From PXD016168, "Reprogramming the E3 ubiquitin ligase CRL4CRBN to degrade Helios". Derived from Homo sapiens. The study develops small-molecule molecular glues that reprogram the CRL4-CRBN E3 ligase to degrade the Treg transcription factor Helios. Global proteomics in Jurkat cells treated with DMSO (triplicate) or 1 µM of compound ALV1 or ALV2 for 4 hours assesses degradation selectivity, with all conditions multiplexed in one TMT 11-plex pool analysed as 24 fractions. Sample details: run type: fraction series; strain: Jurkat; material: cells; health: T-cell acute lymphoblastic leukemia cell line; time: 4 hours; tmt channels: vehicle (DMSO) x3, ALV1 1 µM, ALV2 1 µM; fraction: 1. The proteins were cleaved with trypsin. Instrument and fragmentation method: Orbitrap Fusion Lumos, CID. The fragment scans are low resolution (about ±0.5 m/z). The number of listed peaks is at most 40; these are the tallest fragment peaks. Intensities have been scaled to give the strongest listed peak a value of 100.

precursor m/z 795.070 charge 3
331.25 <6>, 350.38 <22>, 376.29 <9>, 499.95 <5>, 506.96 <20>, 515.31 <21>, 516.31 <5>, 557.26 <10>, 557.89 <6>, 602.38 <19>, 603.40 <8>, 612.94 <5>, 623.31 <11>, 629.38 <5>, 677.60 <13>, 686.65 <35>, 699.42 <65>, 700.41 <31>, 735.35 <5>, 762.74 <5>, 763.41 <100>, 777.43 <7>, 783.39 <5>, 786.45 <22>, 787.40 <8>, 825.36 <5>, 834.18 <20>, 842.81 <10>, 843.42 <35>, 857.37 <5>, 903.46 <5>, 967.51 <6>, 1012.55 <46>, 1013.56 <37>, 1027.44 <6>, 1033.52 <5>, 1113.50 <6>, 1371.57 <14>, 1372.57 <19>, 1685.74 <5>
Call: TPSPK[TMT6plex]EEDEEPESPPEK[TMT6plex] [high, 99%]
PTMs: a TMT 6/10/11-plex tag on K5 and a TMT 6/10/11-plex tag on K17; Molecular formula: C97[13C]8H165N21[15N]2O39; Theoretical neutral mass: 2382.1844 Da; Share of listed intensity explained: 61%; Backbone bonds with an ion: 8 of 16; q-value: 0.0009; Protein match: Nuclear ubiquitous casein and cyclin-dependent kinase substrate 1 (NUCKS1, Q9H1E3); Position in protein: 202-218
Assigned peaks:
ion	m/z
y4++	350.38
y1	376.29
b7++	499.95
y7++	506.96
b8++	557.26
y3	602.38
y3 isotope	603.40
b9-H2O++	612.94
b10-H2O++	677.60
b10++	686.65
y4	699.42
y4 isotope	700.41
b11++	735.35
y5	786.45
y5 isotope	787.40
b13-H2O++	834.18
b13++	842.81
y7	1012.55
y7 isotope	1013.56
b8	1113.50
b10	1371.57